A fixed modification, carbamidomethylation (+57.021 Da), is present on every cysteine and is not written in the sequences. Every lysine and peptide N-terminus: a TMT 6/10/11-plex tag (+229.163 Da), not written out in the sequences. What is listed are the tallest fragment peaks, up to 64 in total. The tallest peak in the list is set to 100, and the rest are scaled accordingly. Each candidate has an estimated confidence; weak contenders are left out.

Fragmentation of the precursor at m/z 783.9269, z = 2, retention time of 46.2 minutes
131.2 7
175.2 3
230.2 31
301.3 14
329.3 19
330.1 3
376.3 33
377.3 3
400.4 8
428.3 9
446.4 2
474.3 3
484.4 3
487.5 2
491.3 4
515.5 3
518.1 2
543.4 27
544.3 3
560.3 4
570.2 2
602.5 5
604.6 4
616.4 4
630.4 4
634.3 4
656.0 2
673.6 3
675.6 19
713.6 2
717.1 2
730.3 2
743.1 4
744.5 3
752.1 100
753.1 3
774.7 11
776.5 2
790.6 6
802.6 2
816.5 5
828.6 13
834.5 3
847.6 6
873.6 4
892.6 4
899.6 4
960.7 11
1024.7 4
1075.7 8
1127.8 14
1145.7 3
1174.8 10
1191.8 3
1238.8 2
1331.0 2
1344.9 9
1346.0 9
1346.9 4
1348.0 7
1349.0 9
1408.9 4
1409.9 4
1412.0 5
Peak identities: {"376.3": "y1 +K", "491.3": "y2 +D", "604.6": "y3 +L", "675.6": "y4 +A", "790.6": "y5 +D", "1024.7": "y7 +SM(+15.99)", "1238.8": "y9 +VD", "329.3": "b1 +V", "428.3": "b2 +V", "543.4": "b3 +D", "630.4": "b4 +S", "892.6": "b6 +M(+15.99)D", "1191.8": "b9 +ALD", "474.3": "y2-NH3", "301.3": "a1", "400.4": "a2", "515.5": "a3", "602.5": "a4", "774.7": "precursor-H2O++", "377.3": "y1 M+1", "544.3": "b3 M+1"}
First choice: VVDSM(+15.99)DALDK [0.99]
Modifications: oxidation on M5
Elemental formula: C61[13C]8H117N13[15N]2O23S
Precursor mass error: +1.0 ppm
Share of listed intensity explained: 37%
Cleavages seen: 9 of 9
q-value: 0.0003
Protein match: Large ribosomal subunit protein uL29m (MRPL47, Q9HD33)
Residues: 135-144
Species: Homo sapiens

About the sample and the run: The sample under study is from Homo sapiens. The protein sample was treated with trypsin for digestion. Setup: Orbitrap Fusion, HCD. Low-resolution MS/MS; allow 0.5 m/z on fragment masses.